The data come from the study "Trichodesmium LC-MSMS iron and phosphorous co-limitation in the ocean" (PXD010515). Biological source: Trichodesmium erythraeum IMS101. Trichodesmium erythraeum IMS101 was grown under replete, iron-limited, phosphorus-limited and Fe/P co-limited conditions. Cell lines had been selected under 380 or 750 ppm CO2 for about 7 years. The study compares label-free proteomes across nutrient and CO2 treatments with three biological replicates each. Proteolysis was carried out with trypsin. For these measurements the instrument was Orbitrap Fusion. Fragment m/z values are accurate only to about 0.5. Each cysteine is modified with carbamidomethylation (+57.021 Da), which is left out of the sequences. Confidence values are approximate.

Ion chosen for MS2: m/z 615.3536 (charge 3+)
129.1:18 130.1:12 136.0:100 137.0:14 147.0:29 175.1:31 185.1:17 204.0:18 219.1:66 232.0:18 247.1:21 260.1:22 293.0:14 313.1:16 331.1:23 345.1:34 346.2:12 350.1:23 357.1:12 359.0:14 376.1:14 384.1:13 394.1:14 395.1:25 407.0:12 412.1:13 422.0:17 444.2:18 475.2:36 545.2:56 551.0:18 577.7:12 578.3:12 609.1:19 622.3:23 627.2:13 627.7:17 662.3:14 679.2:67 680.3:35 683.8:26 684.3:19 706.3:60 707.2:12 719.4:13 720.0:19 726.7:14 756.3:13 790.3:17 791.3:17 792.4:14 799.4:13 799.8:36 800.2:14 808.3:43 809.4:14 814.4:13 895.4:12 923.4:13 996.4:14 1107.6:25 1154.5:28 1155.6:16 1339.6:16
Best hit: FVCALVIARPDGTIALK - 99%
Modifications: only the fixed ones | Molecular formula: C84H142N22O22S | Precursor error: -0.0 ppm | Backbone bonds with an ion: 12 of 16 | Protein: dITP/XTP pyrophosphatase (Tery_1005, Q117E1) | Protein's organism: Trichodesmium erythraeum
Peak assignments: 147.0: y1 | 219.1: a2 | 247.1: b2 | 260.1: y2 | 313.1: y3-H2O | 331.1: y3 | 407.0: b3 | 444.2: y4 | 545.2: y5 | 577.7: y11 2+ | 622.3: b11 2+ | 627.7: y12 2+ | 662.3: a6 | 683.8: y13 2+ | 719.4: y14 2+ | 799.8: y15 2+ | 814.4: y8 | 1154.5: y11 | 1155.6: y11 iso1